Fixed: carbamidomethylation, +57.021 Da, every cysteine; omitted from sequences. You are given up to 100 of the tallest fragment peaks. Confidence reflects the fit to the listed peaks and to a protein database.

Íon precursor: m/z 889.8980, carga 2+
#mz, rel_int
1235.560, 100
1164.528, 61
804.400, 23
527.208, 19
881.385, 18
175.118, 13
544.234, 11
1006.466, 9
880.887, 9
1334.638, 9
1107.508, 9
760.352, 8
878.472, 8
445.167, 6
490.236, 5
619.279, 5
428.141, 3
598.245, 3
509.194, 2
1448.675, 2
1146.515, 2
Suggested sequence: GSDANVAGTSN(+0.98)GKEWER
Match probability: 0.98
Chemical formula: C72H111N23O30 | Calculated monoisotopic mass: 1777.7867 Da | Bonds covered: 11 of 16 | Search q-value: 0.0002 | Order taken from the database: G1-D3, S10-N11, G12-K13, W15-E16
Matched peaks: y1 175.118, b5-NH3 428.141, b5 445.167, y3 490.236, b6-NH3 527.208, b6 544.234, b7-NH3 598.245, y4 619.279, y14++ 760.352, y6 804.400, precursor-H2O++ 880.887, precursor-NH3++ 881.385, y8 1006.466, y9 1107.508, y10-H2O 1146.515, y10 1164.528, y11 1235.560, y12 1334.638, y13 1448.675

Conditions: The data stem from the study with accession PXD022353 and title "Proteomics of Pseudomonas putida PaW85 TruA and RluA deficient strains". Derived from Pseudomonas putida KT2440. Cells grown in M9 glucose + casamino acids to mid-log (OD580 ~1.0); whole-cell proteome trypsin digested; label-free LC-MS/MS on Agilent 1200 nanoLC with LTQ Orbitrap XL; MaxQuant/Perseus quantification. Recorded for this sample: strain: PaW85 (KT2440 isogenic); material: whole cells; genotype: rluA deletion; medium: M9 glucose + casamino acids; time: mid-log phase. The digestion used trypsin. Mass spectrometer used: LTQ Orbitrap XL.